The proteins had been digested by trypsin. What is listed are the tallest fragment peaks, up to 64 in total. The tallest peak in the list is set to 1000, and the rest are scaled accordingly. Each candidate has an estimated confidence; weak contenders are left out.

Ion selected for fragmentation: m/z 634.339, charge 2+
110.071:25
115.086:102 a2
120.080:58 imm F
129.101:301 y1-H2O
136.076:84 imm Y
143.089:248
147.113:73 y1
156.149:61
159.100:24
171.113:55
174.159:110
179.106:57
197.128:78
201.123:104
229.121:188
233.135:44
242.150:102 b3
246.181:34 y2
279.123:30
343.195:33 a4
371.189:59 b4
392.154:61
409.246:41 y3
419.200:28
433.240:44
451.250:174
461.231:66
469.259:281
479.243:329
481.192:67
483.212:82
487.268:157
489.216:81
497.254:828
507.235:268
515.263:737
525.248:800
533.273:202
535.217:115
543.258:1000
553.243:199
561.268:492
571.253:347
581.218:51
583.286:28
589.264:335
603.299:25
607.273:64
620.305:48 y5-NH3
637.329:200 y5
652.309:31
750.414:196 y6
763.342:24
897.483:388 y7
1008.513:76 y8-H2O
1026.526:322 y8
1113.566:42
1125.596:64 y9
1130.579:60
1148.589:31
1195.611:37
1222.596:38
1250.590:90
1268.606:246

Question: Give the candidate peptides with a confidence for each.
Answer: AAVEFINNYVK
Est. probability: 99%

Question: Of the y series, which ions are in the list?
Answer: y1, y2, y3, y5, y6, y7, y8 and y9.